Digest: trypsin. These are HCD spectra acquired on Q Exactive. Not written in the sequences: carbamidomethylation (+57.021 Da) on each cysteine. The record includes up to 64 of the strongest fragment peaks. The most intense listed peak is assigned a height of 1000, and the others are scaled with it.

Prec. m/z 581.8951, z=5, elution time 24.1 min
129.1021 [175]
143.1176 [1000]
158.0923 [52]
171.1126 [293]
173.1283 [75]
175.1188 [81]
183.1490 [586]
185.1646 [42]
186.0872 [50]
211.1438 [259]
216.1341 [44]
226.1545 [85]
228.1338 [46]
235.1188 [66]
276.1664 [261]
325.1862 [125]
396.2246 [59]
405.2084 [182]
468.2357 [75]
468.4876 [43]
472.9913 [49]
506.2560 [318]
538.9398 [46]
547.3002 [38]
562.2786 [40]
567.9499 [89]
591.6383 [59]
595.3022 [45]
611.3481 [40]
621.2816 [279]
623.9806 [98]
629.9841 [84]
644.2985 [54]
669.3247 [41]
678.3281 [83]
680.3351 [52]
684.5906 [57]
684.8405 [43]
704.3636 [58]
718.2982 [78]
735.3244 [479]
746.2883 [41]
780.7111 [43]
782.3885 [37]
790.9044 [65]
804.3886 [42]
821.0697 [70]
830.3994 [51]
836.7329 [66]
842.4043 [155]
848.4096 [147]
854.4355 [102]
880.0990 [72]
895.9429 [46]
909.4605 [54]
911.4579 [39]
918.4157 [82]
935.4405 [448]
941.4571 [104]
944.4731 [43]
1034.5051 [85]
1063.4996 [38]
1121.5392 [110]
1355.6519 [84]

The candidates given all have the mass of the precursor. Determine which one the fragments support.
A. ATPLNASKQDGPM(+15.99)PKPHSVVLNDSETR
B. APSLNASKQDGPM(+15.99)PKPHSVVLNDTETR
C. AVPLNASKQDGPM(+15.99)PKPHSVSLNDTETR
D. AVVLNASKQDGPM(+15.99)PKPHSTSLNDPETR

AVPLNASKQDGPM(+15.99)PKPHSVSLNDTETR, labeled C. Matched b and y ions: 3 for A, 8 for B, 19 for C and 4 for D.

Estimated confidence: high
Matched peaks: [(143.1176, "a2"), (158.0923, "y1-NH3"), (171.1126, "b2"), (175.1188, "y1"), (183.1490, "PL-CO internal"), (186.0872, "NA internal"), (211.1438, "PL internal"), (216.1341, "SK internal"), (226.1545, "PK internal"), (228.1338, "LN internal"), (235.1188, "PH internal"), (276.1664, "y2"), (325.1862, "PLN internal"), (396.2246, "PLNA internal"), (405.2084, "y3"), (506.2560, "y4"), (547.3002, "PKPHS internal"), (611.3481, "PLNASK internal"), (621.2816, "y5"), (669.3247, "y12-H2O^2"), (678.3281, "y12^2"), (718.2982, "y6-NH3"), (735.3244, "y6"), (780.7111, "y21^3"), (782.3885, "y14-NH3^2"), (790.9044, "y14^2"), (804.3886, "y22^3"), (830.3994, "y7-H2O"), (842.4043, "y23^3"), (848.4096, "y7"), (880.0990, "y24^3"), (909.4605, "y17-CH4SO^2"), (918.4157, "y8-NH3"), (935.4405, "y8"), (941.4571, "y17^2"), (1034.5051, "y9"), (1121.5392, "y10"), (1355.6519, "y12")]